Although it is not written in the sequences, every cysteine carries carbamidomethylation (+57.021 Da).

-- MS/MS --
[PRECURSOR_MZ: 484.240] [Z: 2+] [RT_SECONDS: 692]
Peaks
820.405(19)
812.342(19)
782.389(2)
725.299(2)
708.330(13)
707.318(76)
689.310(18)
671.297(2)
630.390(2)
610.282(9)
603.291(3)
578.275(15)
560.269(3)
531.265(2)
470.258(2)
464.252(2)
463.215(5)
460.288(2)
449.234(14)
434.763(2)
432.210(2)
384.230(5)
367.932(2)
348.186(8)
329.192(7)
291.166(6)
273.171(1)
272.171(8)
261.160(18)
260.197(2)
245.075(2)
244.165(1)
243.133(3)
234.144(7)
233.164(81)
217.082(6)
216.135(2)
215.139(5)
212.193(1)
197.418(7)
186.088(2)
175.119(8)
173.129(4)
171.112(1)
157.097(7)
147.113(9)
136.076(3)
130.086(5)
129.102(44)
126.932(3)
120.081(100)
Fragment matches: y1 +K (147.11), y2 +S (234.14), y3 +N (348.19), y4 +T (449.23), y5 +E (578.28), y6 +E (707.32), y7 +L (820.41), b2 +FL (261.16), y1-H2O (129.10), y1-NH3 (130.09), y2-H2O (216.14), y4-NH3 (432.21), y5-H2O (560.27), y6-H2O (689.31), a2 (233.16), int(LE-CO) (215.14), int(LE) (243.13), F immonium (120.08)
Rank 1: FLEETNSK (confidence 99%)
Modifications: none
Matched intensity: 75%
Bonds covered: 7 of 7
Species: Stylophora pistillata
Neutral mass: 966.465 Da

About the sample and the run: Proteins were digested with trypsin. The technique used to fragment the peptides was HCD.